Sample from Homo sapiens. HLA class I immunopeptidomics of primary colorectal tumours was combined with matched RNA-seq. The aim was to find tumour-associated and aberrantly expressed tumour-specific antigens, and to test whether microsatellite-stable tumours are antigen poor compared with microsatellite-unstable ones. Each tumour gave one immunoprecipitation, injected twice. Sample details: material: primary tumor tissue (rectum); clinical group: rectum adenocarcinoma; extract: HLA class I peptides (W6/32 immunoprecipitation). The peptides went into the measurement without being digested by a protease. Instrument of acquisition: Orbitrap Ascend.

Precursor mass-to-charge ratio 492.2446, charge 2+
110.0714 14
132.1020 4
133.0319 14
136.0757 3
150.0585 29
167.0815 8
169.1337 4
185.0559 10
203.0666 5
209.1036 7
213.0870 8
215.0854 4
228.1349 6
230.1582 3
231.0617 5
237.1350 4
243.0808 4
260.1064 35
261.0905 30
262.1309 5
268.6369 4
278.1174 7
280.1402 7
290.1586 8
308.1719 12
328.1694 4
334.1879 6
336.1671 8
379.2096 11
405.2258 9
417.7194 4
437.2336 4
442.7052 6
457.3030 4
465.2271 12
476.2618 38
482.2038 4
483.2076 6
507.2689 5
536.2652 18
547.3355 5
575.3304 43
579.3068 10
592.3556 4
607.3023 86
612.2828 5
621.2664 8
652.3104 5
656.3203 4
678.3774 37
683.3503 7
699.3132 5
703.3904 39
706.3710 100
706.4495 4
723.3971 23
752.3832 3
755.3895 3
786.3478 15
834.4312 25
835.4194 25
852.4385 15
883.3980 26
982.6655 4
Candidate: MPVHAAVQM
Confidence in the match: secure, 99%
Precursor error: +1.8 ppm | Share of listed intensity explained: 69% | Cleavages seen: 8 of 8 | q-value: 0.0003 | Protein's organism: Homo sapiens | Precursor neutral mass: 982.475 Da | Stretches of unproven order: none
Interpreted peaks:
150.06: y1
278.12: y2
656.32: y6
755.39: y7
852.44: y8
328.17: b3
465.23: b4
536.27: b5
268.64: b5++
607.30: b6
706.37: b7
834.43: b8
417.72: b8++
260.11: y2-H2O
261.09: y2-NH3
835.42: y8-NH3
437.23: a4
579.31: a6
678.38: a7
209.10: internal-HA
228.13: internal-VQ
237.14: internal-VH
280.14: internal-HAA
308.17: internal-VHA
334.19: internal-PVH
379.21: internal-VHAA
405.23: internal-PVHA
476.26: internal-PVHAA
575.33: internal-PVHAAV
110.07: Imm-H